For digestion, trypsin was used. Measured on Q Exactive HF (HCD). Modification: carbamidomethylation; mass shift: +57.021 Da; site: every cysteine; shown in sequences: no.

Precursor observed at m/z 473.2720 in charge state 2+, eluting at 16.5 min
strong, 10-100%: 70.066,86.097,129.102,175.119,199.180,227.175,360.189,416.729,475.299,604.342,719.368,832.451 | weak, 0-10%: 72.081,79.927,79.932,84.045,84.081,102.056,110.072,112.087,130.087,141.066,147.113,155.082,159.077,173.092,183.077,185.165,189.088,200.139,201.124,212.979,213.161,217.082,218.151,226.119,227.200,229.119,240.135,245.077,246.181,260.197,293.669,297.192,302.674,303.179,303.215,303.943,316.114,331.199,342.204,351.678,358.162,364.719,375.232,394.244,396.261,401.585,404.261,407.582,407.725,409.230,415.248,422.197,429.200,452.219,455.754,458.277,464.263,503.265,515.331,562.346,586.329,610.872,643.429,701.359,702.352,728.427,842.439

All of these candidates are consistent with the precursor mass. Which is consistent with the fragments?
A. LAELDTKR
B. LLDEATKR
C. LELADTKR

B (LLDEATKR).

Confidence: 99%
Peak assignments: y1 at 175.119, y2 at 303.215, y3 at 404.261, y4 at 475.299, y5 at 604.342, y5++ at 302.674, y6 at 719.368, y6++ at 360.189, y7 at 832.451, y7++ at 416.729, b2 at 227.175, b3 at 342.204, y4-NH3 at 458.277, y5-H2O at 586.329, y5-H2O++ at 293.669, y6-H2O at 701.359, y6-NH3++ at 351.678, y7-H2O++ at 407.725, a2 at 199.180, prec-H2O++ at 464.263, int. AT-H2O at 155.082, int. AT at 173.092, int. LD-CO at 201.124, int. DE-CO at 217.082, int. LD at 229.119, int. DE at 245.077, int. DEA at 316.114, int. LDE at 358.162, int. LDEA at 429.200, E-H2O immonium at 84.045, K-NH3 immonium at 84.081, L/I immonium at 86.097, E immonium at 102.056, R-NH3 immonium at 112.087